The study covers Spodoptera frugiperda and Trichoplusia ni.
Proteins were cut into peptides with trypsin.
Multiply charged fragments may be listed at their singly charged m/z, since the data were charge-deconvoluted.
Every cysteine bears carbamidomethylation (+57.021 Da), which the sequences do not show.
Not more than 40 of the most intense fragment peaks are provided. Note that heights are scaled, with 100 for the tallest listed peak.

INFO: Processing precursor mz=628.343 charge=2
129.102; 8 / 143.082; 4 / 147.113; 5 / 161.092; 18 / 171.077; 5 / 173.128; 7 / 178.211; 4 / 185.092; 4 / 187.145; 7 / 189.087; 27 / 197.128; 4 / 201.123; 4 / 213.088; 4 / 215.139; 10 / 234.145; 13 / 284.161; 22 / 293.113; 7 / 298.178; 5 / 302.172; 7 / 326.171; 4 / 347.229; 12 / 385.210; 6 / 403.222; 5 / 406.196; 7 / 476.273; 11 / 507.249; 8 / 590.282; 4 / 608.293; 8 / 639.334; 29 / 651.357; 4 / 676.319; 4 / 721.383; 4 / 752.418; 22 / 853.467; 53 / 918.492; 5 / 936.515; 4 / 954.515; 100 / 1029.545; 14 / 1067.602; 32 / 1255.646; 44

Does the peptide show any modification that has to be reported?
No, there is none to report.

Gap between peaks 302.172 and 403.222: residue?
Gap 101.050: threonine (T), residue mass 101.048.

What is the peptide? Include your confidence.
TSITTLYEISK (very high)

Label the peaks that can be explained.
y8 (954.515), y7 (853.467), y9 (1067.602), y5 (639.334), b2 (189.087), b3-H2O (284.161), y6 (752.418), a2 (161.092), y2 (234.145), y3 (347.229), y4 (476.273), internal IT (215.139), internal TLYE (507.249), y1-H2O (129.102), internal IT-CO (187.145), internal LYE (406.196), internal SI-CO (173.128), b3 (302.172), internal YE (293.113), b4-H2O (385.210), y1 (147.113), b2-H2O (171.077), b4 (403.222), internal SI (201.123), internal IT-H2O (197.128)

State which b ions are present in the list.
b2, b3 and b4.

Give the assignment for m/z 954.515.
m/z 954.515 corresponds to y8, i.e. the last 8 residues (TTLYEISK), charge 1+.

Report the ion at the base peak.
The ion at m/z 954.515 is y8, corresponding to the last 8 residues (TTLYEISK), charge 1+.